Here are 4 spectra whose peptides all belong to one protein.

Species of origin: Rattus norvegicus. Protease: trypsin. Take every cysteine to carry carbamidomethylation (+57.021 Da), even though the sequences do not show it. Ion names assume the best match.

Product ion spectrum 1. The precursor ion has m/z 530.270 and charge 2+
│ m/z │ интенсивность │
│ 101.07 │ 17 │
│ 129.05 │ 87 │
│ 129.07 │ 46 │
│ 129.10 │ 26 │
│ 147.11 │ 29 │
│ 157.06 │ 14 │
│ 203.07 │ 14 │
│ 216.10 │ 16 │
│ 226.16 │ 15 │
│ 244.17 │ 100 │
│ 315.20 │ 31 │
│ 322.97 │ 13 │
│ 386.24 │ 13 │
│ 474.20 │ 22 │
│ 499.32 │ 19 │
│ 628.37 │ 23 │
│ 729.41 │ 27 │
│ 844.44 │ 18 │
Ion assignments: y1 147.11; y2 244.17; y3 315.20; y4 386.24; y5 499.32; y6 628.37; y7 729.41; y8 844.44; b2 129.07; b3 216.10; y1-H2O 129.10; y2-H2O 226.16; a2 101.07; internal SD 203.07
Leading candidate: AGSDTELAAPK (prob. 99%)

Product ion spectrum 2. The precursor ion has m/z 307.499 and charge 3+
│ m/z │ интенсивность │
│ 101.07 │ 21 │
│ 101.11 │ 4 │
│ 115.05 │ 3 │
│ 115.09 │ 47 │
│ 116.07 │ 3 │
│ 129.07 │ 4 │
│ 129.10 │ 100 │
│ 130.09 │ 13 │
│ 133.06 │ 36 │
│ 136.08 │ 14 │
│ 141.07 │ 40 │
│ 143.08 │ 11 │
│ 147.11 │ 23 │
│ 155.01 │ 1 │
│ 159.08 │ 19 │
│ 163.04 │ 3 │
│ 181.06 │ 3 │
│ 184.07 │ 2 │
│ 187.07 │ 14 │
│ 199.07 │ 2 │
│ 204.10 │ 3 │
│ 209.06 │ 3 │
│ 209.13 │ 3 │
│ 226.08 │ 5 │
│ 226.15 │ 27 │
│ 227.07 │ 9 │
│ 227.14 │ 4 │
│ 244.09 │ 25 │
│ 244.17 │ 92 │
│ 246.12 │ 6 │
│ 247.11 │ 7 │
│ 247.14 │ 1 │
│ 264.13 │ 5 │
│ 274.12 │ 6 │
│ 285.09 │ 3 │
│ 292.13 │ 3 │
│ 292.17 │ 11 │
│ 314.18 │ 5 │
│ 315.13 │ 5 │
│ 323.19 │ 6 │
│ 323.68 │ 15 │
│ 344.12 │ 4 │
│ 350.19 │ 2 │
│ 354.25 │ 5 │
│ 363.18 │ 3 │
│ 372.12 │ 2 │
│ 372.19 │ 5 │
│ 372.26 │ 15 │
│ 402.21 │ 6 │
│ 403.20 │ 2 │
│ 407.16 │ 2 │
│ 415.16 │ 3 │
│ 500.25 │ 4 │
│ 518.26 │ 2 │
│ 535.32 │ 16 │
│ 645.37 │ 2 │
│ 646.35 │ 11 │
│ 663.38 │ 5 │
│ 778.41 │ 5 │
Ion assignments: y1 147.11; y2 244.17; y3 372.26; y4 535.32; y5 663.38; y6 778.41; b2 143.08; y1-H2O 129.10; y1-NH3 130.09; y2-H2O 226.15; y2-NH3 227.14; y3-H2O 354.25; y5-NH3 646.35; y5-NH3^2+ 323.68; a2 115.09; internal ADQ 315.13; internal DQY 407.16; Q immonium 101.07; K immonium 101.11; Y immonium 136.08
Leading candidate: AADQYKPK (prob. 99%)

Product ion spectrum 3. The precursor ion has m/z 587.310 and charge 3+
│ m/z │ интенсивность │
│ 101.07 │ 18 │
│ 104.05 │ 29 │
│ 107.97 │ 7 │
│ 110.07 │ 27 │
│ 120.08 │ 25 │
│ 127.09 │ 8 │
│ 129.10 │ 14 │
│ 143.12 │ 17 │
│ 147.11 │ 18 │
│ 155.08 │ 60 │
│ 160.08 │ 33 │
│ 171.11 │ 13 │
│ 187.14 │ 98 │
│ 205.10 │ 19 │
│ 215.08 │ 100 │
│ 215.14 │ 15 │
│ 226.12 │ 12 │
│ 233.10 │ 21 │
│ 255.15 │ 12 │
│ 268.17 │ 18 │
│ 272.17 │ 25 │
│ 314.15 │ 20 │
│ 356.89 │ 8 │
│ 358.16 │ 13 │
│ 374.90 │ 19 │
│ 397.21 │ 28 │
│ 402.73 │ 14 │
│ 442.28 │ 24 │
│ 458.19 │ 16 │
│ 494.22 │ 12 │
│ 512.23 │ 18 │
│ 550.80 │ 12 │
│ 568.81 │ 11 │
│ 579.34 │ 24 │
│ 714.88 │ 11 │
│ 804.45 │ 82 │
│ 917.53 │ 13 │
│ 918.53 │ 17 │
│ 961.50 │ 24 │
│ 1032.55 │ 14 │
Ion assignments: y2 272.17; y4 442.28; y5 579.34; y7 804.45; y7^2+ 402.73; y8 917.53; y9 1032.55; y13^2+ 714.88; b2 233.10; y2-NH3 255.15; b2-H2O 215.08; b3-H2O 314.15; a2 205.10; internal PG-CO 127.09; internal GL-CO 143.12; internal PG 155.08; internal GL 171.11; internal PQ 226.12; internal PGL 268.17; internal LED 358.16; internal PGLE 397.21; internal PGLED 512.23; Q immonium 101.07; M immonium 104.05; H immonium 110.07
Leading candidate: MTVPGLEDLPQHGLPR (prob. 99%)

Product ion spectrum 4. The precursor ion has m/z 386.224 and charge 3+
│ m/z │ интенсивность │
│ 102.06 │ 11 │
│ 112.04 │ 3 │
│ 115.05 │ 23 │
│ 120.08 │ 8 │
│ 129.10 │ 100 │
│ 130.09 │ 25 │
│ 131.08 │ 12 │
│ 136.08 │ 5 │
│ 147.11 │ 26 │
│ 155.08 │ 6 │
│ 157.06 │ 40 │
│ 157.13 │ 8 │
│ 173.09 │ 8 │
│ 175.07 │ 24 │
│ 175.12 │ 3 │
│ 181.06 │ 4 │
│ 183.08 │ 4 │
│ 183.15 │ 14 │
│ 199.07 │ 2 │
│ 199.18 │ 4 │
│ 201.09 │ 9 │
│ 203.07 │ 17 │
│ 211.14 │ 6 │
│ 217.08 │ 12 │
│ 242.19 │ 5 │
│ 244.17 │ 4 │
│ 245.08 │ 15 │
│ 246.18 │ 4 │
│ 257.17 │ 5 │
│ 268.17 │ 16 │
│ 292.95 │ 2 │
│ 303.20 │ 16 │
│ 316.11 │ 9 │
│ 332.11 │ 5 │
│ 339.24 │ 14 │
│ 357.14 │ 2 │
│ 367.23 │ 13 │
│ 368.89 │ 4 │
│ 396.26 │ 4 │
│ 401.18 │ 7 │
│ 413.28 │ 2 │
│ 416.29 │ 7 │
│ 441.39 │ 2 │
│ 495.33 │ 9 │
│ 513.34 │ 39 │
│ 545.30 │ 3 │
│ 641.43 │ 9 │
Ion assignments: y1 147.11; y2 246.18; y3 303.20; y4 416.29; y5 513.34; y5^2+ 257.17; y6 641.43; y8^2+ 413.28; b2 203.07; b3 332.11; y1-H2O 129.10; y1-NH3 130.09; a2 175.07; internal PLG 268.17; internal DEA 316.11; internal LKP 339.24; internal PLGV 367.23; internal KPLG 396.26; E immonium 102.06
Leading candidate: SDEALKPLGVK (prob. 99%)

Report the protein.
Fatty acid synthase (Fasn, P12785).